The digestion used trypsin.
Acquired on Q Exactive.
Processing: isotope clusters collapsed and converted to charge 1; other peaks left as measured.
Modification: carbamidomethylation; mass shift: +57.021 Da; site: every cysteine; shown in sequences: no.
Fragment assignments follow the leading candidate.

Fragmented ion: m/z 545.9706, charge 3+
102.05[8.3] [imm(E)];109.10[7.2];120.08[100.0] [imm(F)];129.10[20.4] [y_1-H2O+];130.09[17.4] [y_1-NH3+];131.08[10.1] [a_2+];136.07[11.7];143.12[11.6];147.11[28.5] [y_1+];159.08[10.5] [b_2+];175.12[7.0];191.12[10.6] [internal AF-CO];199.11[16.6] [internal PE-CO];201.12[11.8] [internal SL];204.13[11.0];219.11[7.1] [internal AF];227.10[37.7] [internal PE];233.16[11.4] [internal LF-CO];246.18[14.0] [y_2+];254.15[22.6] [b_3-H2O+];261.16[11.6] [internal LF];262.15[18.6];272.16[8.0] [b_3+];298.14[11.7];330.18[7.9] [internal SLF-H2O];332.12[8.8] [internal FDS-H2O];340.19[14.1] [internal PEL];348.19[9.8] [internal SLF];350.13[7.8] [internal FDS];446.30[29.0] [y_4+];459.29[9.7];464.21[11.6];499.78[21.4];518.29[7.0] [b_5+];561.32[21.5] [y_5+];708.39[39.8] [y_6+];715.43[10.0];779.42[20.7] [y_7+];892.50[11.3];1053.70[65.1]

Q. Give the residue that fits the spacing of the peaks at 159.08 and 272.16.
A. The two peaks differ by 113.08; this matches leucine or isoleucine (L/I), residue mass 113.08.

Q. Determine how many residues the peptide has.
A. It has 15 residues.

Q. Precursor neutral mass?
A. The m/z less the proton mass (1.00728), all multiplied by 3, is 1634.890 Da.

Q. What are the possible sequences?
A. ASLFVPELAFDSLVK [0.99]

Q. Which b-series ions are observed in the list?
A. b2, b3 and b5.